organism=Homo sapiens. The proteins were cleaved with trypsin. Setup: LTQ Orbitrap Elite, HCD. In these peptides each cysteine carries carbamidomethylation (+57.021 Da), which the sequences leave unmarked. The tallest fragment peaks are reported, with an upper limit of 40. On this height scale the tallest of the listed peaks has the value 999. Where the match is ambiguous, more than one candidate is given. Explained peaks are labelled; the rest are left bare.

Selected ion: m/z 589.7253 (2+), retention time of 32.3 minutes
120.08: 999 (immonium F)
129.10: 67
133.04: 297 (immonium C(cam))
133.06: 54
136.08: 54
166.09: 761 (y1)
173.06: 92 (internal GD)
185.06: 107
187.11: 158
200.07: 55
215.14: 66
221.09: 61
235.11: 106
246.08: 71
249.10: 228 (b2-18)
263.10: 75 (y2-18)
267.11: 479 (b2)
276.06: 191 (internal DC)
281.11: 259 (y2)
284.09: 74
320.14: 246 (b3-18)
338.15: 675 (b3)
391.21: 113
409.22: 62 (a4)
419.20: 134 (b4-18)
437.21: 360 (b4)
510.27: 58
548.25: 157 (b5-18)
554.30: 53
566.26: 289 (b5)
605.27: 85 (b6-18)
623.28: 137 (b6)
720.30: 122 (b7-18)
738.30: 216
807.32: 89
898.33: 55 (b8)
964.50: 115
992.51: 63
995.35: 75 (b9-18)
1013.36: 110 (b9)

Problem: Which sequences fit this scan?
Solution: EHAVEGDCDF
Estimated confidence: 99%

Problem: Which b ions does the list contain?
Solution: b2, b3, b4, b5, b6, b8 and b9.

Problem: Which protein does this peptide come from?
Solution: Alpha-2-HS-glycoprotein (AHSG, P02765), residues 107 to 116.

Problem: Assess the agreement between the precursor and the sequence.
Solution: Expected m/z 589.7246; deviation +1.2 ppm.

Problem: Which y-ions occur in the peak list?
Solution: y1 and y2.